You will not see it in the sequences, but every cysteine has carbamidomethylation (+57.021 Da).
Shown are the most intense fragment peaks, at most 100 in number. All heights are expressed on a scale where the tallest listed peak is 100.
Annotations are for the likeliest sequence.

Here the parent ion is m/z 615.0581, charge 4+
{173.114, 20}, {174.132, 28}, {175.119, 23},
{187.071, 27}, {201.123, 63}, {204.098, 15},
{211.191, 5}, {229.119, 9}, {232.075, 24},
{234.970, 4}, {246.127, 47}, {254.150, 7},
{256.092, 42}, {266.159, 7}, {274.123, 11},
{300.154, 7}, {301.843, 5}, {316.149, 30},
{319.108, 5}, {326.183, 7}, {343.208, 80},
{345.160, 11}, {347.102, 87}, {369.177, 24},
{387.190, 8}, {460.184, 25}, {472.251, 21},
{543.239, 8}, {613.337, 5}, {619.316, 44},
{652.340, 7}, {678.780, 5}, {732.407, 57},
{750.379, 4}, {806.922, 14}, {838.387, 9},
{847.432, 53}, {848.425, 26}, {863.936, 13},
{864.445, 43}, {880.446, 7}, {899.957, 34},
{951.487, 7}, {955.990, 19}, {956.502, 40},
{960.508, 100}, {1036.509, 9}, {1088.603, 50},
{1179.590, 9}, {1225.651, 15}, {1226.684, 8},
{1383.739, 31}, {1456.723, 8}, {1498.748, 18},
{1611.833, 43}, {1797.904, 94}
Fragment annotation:
175.119	y1
187.071	int(DA)
201.123	b2
229.119	int(ID)
232.075	int(AC)
246.127	int(CL-CO)
266.159	int(HK)
274.123	int(CL)
300.154	int(IDA)
316.149	b3
326.183	y3-NH3
343.208	y3
345.160	int(ACL)
347.102	int(DAC)
369.177	b4-H2O
387.190	b4
460.184	int(IDAC)
472.251	y4
613.337	y10^2
619.316	y5
732.407	y6
847.432	y7
863.936	y15^2
955.990	y17^2
960.508	y8
1088.603	y9
1225.651	y10
1383.739	y12
1498.748	y13
1611.833	y14
1797.904	y16
Proposed peptide: SIDACLADLDGTHKIDIFEPAR
Reliability: secure
Also possible: none
PTMs: only the fixed ones | Calculated monoisotopic mass: 2456.2006 Da | Error: +1.1 ppm | Bond coverage: 18 of 21 | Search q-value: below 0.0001 | Neutral mass: 2456.203 Da | Order taken from the database: S1-I2, G11-T12, P20-A21

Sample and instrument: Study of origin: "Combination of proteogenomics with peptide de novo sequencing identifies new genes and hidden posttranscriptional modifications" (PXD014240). Sample species: Sordaria macrospora. Recorded for this sample: strain: R19027 (wild type); genotype: wild type; genome: PRJNA391581; material: mycelium; time: 7 days; medium: BMM liquid medium; method: trypsin digestion, pH 8. Protease used: trypsin.